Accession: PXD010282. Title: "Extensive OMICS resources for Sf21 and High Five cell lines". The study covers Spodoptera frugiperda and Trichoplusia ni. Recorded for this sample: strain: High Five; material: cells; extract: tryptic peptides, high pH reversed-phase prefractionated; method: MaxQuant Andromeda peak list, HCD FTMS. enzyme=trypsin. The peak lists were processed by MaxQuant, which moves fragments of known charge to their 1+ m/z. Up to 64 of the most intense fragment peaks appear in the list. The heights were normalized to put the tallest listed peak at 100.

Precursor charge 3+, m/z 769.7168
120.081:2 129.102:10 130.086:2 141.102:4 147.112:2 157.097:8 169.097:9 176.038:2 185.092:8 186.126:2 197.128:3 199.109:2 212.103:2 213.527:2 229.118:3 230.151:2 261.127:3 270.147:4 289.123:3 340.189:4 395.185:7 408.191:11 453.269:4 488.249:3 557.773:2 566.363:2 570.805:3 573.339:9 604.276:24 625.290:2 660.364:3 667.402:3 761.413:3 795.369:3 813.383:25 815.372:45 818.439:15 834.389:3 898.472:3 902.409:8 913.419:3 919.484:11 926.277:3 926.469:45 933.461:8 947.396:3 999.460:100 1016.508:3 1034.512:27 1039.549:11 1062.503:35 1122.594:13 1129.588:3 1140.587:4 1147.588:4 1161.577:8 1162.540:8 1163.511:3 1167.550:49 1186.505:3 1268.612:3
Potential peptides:
* C(+39.99)TTKPIEIITPAPSPNPC(+57.02)EAK	speculative, 35%
Observed mass: 2306.129 Da
Peak identities: y9 at 999.460, y11 at 1167.550, b8 at 926.469, y7 at 815.372, b7 at 813.383, y5 at 604.276, b10-H2O at 1122.594, b9 at 1039.549, y7^2+ at 408.191, y1-H2O at 129.102, internal-PA at 169.097, internal-PS-CO at 157.097, y8 at 902.409, internal-PS at 185.092, internal-PA-CO at 141.102, b10 at 1140.587, internal-TPA at 270.147, internal-PIE at 340.189, internal-PIEI at 453.269, b10^2+ at 570.805, a8 at 898.472, b7-H2O at 795.369, y12 at 1268.612, internal-PIEIIT at 667.402, internal-PN at 212.103, internal-TK at 230.151, internal-TP at 199.109, y1 at 147.112, y1-NH3 at 130.086